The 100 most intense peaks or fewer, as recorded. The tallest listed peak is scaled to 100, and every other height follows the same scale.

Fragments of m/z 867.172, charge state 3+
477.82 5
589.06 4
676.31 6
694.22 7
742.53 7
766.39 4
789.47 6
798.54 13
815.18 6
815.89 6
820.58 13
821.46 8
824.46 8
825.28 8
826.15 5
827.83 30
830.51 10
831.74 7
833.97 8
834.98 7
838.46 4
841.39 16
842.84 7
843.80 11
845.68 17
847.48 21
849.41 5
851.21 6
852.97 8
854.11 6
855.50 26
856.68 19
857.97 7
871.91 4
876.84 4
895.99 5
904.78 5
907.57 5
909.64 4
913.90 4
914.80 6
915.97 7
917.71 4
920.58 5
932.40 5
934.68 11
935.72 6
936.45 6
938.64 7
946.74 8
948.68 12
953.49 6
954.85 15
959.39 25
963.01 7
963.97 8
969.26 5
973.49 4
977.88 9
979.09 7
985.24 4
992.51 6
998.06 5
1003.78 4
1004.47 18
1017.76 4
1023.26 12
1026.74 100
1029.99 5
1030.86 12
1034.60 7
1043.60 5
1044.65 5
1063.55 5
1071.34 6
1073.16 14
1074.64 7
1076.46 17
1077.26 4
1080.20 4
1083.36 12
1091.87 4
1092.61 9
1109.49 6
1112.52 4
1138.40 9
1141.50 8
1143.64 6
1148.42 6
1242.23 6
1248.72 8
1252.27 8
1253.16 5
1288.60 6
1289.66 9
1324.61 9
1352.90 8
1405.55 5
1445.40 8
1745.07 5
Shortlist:
* (+229.16)-GITAAVVINGSVANVGGTLHYK(+229.16) (confidence 90%)
Modified residues: a TMT 6/10/11-plex tag on the N-terminus and a TMT 6/10/11-plex tag on K22
Elemental formula: C111[13C]8H197N29[15N]2O33
Bonds covered: 8 of 21
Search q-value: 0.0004
Protein: Acyl-coenzyme A thioesterase 2, mitochondrial (ACOT2, P49753)
Position in protein: 309-330
Species: Homo sapiens
Order not shown by the fragments: G1-V6, I8-V12, A13-V15, T18-L19
Fragment matches: y(3) = 676.31 | b(6) = 742.53 | b(15)++ = 798.54 | b(7) = 841.39 | b(17)++ = 855.50 | y(7) = 1004.47 | b(20)++ = 1030.86 | b(21)++ = 1112.52 | y(10) = 1288.60

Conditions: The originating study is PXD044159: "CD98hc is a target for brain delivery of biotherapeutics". This one is from Homo sapiens. Proteolytic enzyme: trypsin. Mass spectrometer: Orbitrap Fusion. Fragmentation method: CID. Fragment masses are of low resolution, good to about 0.5 m/z.